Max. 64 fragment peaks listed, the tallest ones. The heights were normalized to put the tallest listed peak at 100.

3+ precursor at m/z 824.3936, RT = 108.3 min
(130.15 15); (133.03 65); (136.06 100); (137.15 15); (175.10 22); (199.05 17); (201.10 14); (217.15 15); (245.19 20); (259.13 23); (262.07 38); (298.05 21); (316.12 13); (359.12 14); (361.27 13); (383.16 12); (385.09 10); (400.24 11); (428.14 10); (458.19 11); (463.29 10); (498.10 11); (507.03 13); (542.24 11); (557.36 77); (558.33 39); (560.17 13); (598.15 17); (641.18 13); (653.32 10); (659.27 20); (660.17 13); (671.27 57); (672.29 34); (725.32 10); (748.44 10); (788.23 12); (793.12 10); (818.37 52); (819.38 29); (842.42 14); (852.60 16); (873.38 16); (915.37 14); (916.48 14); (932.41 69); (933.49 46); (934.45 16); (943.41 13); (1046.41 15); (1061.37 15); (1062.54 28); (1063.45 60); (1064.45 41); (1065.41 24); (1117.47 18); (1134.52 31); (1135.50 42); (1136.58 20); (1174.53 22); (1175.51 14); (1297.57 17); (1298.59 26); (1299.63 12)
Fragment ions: y(1) at 175.10; y(2) at 262.07; y(3) at 361.27; y(5) at 557.36; y(6) at 671.27; y(7) at 818.37; y(8) at 932.41; y(9) at 1063.45; y(10) at 1134.52; y(11) at 1297.57; y(20)++ at 1135.50; b(3) at 259.13; b(5) at 560.17; b(6) at 659.27; b(10) at 1061.37; b(11) at 1174.53; y(6)-H2O at 653.32; y(10)-NH3 at 1117.47; b(4)-NH3 at 428.14; b(5)-H2O at 542.24; b(6)-H2O at 641.18; b(8)-NH3 at 842.42; imm Y at 136.06; y(7) iso1 at 819.38; y(8) iso1 at 933.49; y(9) iso1 at 1064.45; b(11) iso1 at 1175.51
Candidate peptides:
* SNGWDVTVSDLYAMNFNPVVSR	0.99
Mods: none
Elemental formula: C109H163N29O35S
Backbone bonds with an ion: 15 of 21
Precursor neutral mass: 2470.159 Da

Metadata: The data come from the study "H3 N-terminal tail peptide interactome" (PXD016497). Taxonomy: Xenopus laevis. The proteins had been digested by trypsin. Spectra were acquired by HCD fragmentation; the instrument was Orbitrap Fusion. Fragment masses are of low resolution, good to about 0.5 m/z.